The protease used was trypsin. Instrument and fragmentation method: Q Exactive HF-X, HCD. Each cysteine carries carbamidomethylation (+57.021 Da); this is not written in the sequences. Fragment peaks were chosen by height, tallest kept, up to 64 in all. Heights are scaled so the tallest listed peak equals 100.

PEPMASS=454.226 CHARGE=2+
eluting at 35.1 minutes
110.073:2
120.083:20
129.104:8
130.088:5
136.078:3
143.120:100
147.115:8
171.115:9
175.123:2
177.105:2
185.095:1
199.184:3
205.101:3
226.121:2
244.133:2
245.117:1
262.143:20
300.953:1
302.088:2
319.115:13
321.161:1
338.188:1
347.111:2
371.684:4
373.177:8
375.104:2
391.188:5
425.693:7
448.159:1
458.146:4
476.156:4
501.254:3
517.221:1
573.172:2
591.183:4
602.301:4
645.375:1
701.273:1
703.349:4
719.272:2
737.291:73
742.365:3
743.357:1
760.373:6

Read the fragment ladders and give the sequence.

The uncharged mass of the precursor at m/z 454.226 (2+) is 906.437 Da.

y ladder, read from the C-terminal end, beginning with water plus a proton (19.018):
y1 175.123: +156.105 = R
y2 338.188: +163.065 = Y
y3 501.254: +163.066 = Y
y4 602.301: +101.047 = T
y5 703.349: +101.048 = T
y6 760.373: +57.024 = G
Difference between MH+ and the last y ion: 147.07 = F

The peptide that matches is FGTTYYR, with a calculated mass of 906.424 Da.

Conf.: 99%
Assignments: y1 (175.12) | y2 (338.19) | y3 (501.25) | y4 (602.30) | y5 (703.35) | y6 (760.37) | b2 (205.10) | y2-NH3 (321.16) | y6-H2O (742.37) | y6-H2O^2+ (371.68) | a2 (177.11) | immonium F (120.08) | immonium Y (136.08)